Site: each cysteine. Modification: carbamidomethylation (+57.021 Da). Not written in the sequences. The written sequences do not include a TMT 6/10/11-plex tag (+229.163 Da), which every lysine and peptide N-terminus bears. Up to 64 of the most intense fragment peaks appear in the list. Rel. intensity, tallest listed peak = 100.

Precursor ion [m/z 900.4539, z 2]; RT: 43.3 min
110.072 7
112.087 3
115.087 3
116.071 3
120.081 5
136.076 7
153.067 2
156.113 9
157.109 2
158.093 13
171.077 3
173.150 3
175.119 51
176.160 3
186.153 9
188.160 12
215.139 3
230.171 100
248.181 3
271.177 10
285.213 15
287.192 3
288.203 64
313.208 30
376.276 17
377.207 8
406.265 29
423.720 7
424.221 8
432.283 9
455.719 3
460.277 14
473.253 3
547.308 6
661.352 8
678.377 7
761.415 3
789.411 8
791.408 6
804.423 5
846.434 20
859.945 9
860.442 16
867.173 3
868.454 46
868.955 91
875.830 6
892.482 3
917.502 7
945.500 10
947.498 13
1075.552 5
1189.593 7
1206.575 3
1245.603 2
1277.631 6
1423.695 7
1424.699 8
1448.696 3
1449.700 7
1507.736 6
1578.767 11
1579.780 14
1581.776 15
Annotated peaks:
230.171,tag ion
868.955,p-CH4SO++ iso1
288.203,y2
175.119,y1
868.454,p-CH4SO++
846.434,b6-CH4SO
460.277,b2-CH4SO
947.498,y8
158.093,y1-NH3
271.177,y2-NH3
945.500,b7-CH4SO
1424.699,y12 iso1
661.352,b4-CH4SO
377.207,b1
789.411,b5-CH4SO
1423.695,y12
1189.593,y10
547.308,b3-CH4SO
791.408,y6
120.081,imm F
1075.552,y9
1206.575,b9-CH4SO
1448.696,b11-CH4SO
112.087,imm R-NH3
157.109,y1-H2O
Shortlist:
* M[+15.9949]FSNQGVCTLEIR: high
Chemical formula: C73[13C]4H127N20[15N]O24S2 | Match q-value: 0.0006 | Protein: Myosin-binding protein C, slow-type (Mybpc1, A0A571BEN1) | Residues: 1064-1076 | Neutral mass: 1798.893 Da

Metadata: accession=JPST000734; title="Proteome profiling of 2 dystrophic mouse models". The sample derives from Mus musculus. Conditions of this sample: strain: C57BL/6 background; material: tibialis anterior muscle; health: mixed: healthy and Duchenne muscular dystrophy models; time: 16 weeks of age; multiplexed genotypes: wild type, mdx, mdx52 (3 mice each); fraction: IEF fraction 52. Proteins were subjected to digestion with trypsin. Spectra were recorded on Q Exactive using HCD fragmentation.